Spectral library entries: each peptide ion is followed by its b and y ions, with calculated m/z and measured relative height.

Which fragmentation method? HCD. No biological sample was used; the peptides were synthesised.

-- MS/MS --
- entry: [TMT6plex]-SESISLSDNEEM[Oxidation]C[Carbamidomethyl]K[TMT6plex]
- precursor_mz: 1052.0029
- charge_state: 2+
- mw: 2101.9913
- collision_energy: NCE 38
          MZ    abundance   annotation
--------------------------------------
    1420.664        0.071         b11+
    1291.621        0.111         b10+
    1162.579        0.091          b9+
    1055.470        0.051          y6+
    1048.536        0.485          b8+
     933.509        0.121          b7+
     846.477        0.263          b6+
     812.384        0.040          y4+
     733.393        0.657          b5+
     683.342        0.040          y3+
     646.361        0.556          b4+
     536.306        0.374          y2+
     533.277        1.000          b3+
     446.245        0.677          b2+
     376.276        0.556          y1+
     317.202        0.344          b1+

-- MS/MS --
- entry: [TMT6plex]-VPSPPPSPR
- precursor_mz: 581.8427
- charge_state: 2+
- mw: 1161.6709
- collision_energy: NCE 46
          MZ    abundance   annotation
--------------------------------------
     834.447        1.000          y8+
     737.394        0.150          y7+
     650.362        0.630          y6+
     553.309        0.400          y5+
     513.323        0.850          b3+
     456.257        0.260          y4+
     426.291        0.050          b2+
     359.204        0.040          y3+
     329.239        0.870          b1+
     325.685        0.070         y6++
     277.158        0.190         y5++
     272.172        0.320          y2+
     228.632        0.020         y4++
     175.119        0.210          y1+

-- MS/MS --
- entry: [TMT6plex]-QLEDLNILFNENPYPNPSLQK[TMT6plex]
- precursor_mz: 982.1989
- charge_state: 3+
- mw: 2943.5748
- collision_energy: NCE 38
          MZ    abundance   annotation
--------------------------------------
    1315.746        0.062          b9+
    1272.715        0.156          y9+
    1175.662        0.083          y8+
    1168.677        0.292          b8+
    1055.593        0.490          b7+
    1012.599        0.833          y7+
     942.509        1.000          b6+
     915.546        0.083          y6+
     828.466        0.323          b5+
     801.503        0.740          y5+
     715.382        0.542          b4+
     704.450        0.146          y4+
     617.418        0.177          y3+
     600.355        0.135          b3+
     506.803        0.125         y7++
     504.334        0.344          y2+
     471.313        0.104          b2+
     458.277        0.052         y6++
     401.255        0.250         y5++
     376.276        0.542          y1+
     358.229        0.115          b1+
     120.081        0.177       imm(F)

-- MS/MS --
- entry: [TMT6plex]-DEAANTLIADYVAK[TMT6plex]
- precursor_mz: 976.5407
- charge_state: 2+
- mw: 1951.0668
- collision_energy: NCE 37
          MZ    abundance   annotation
--------------------------------------
    1607.884        0.030         y13+
    1576.806        0.040         b13+
    1505.769        0.070         b12+
    1478.842        0.050         y12+
    1406.700        0.120         b11+
    1336.767        0.080         y10+
    1243.637        0.430         b10+
    1222.724        0.100          y9+
    1128.610        0.150          b9+
    1121.677        0.140          y8+
    1057.573        0.430          b8+
    1008.593        0.300          y7+
     944.489        0.750          b7+
     895.509        0.560          y6+
     831.405        0.810          b6+
     824.472        0.290          y5+
     730.357        0.640          b5+
     709.445        0.850          y4+
     616.314        0.590          b4+
     546.381        0.360          y3+
     545.277        0.720          b3+
     474.240        0.790          b2+
     447.313        0.940          y2+
     376.276        1.000          y1+
     345.197        0.600          b1+

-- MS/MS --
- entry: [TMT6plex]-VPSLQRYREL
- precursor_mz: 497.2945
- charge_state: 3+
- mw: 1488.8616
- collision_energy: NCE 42
          MZ    abundance   annotation
--------------------------------------
    1161.637        0.020          y9+
     754.466        0.020          b5+
     626.407        0.080          b4+
     581.322        0.300         y9++
     580.309        0.140          y4+
     537.319        0.040         b7++
     532.796        0.010         y8++
     513.323        0.630          b3+
     455.787        0.080         b6++
     432.738        0.030         y6++
     426.291        0.050          b2+
     417.246        0.130          y3+
     368.709        0.010         y5++
     329.239        1.000          b1+
     132.102        0.060          y1+

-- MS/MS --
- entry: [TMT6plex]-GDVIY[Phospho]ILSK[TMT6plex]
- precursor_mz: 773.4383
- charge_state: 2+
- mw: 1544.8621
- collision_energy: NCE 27
          MZ    abundance   annotation
--------------------------------------
    1259.685        0.070          y8+
    1170.601        0.080          b8+
    1144.658        0.400          y7+
    1083.569        0.240          b7+
    1045.590        0.210          y6+
     970.485        0.120          b6+
     932.506        0.190          y5+
     857.401        0.140          b5+
     689.476        0.190          y4+
     614.371        0.330          b4+
     576.392        0.270          y3+
     501.287        0.410          b3+
     463.308        0.370          y2+
     402.219        1.000          b2+
     376.276        0.590          y1+
     287.192        0.100          b1+

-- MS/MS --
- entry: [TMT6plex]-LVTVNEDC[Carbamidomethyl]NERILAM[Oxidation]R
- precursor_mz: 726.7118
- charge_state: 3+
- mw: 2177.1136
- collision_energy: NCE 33
          MZ    abundance   annotation
--------------------------------------
    1000.551        0.615          b7+
     928.991        0.154        b14++
     893.472        0.154        b13++
     885.524        0.231          b6+
     836.930        0.231        b12++
     780.388        0.154        b11++
     756.482        0.308          b5+
     647.306        0.154        y10++
     642.439        0.538          b4+
     619.360        0.154          y5+
     589.792        0.769         y9++
     543.370        0.692          b3+
     506.276        0.154          y4+
     442.323        0.692          b2+
     393.191        0.154          y3+
     388.234        0.154         y6++
     343.254        1.000          b1+
     175.119        1.000          y1+

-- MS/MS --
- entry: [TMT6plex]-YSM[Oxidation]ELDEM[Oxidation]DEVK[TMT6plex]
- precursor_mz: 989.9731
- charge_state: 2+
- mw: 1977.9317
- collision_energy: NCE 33
          MZ    abundance   annotation
--------------------------------------
    1113.497        0.038          b7+
    1110.519        0.038          y7+
     995.492        0.154          y6+
     984.455        0.192          b6+
     869.428        0.115          b5+
     866.449        0.077          y5+
     756.344        0.115          b4+
     719.414        0.154          y4+
     627.301        0.077          b3+
     604.387        0.808          y3+
     480.266        0.269          b2+
     475.344        0.423          y2+
     393.234        0.577          b1+
     376.276        1.000          y1+

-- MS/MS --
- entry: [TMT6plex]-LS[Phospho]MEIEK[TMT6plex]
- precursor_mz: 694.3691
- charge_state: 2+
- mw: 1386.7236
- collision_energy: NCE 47
          MZ    abundance   annotation
--------------------------------------
     878.485        0.070          y5+
     770.336        0.020          b4+
     747.445        0.110          y4+
     618.402        0.290          y3+
     510.253        0.020          b2+
     505.318        0.500          y2+
     376.276        1.000          y1+
     343.254        0.680          b1+

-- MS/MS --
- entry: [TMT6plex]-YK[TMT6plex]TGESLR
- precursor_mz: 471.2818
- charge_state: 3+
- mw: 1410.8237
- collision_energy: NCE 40
          MZ    abundance   annotation
--------------------------------------
     662.347        0.150          y6+
     562.821        0.440         b6++
     561.299        0.120          y5+
     519.305        0.730         b5++
     510.306        0.050         y7++
     504.278        0.040          y4+
     454.784        0.250         b4++
     426.273        0.090         b3++
     375.749        0.210         b2++
     375.235        0.330          y3+
     288.203        0.080          y2+
     175.119        1.000          y1+

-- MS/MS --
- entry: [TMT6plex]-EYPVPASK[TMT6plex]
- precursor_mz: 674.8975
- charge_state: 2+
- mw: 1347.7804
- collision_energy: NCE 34
          MZ    abundance   annotation
--------------------------------------
     990.582        0.130          y7+
     973.519        0.020          b7+
     886.487        0.030          b6+
     827.519        0.450          y6+
     730.466        0.060          y5+
     718.397        0.320          b4+
     631.398        1.000          y4+
     619.329        0.140          b3+
     534.345        0.030          y3+
     522.276        0.600          b2+
     495.795        0.040         y7++
     463.308        0.120          y2+
     376.276        0.100          y1+
     359.213        0.610          b1+
     316.202        0.050         y4++

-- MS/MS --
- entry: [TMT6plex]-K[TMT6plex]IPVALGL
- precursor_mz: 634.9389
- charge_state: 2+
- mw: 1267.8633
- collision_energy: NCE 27
          MZ    abundance   annotation
--------------------------------------
     967.670        0.030          b5+
     896.633        0.030          b4+
     700.512        0.110          b2+
     682.450        0.020          y7+
     587.428        0.050          b1+
     569.392        0.470         b7++
     540.881        1.000         b6++
     484.339        0.520         b5++
     448.820        0.290         b4++
     373.245        0.020          y4+
     302.207        0.030          y3+
     189.123        0.030          y2+

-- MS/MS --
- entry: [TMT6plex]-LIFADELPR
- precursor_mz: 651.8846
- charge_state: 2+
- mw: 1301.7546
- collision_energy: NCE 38
          MZ    abundance   annotation
--------------------------------------
    1031.597        0.120          b7+
     960.515        0.250          y8+
     918.513        0.400          b6+
     847.431        0.220          y7+
     789.471        0.650          b5+
     700.362        0.080          y6+
     674.444        0.120          b4+
     629.325        0.050          y5+
     603.407        0.190          b3+
     514.298        1.000          y4+
     456.338        0.420          b2+
     385.256        0.480          y3+
     343.254        0.750          b1+
     272.172        0.340          y2+
     175.119        0.260          y1+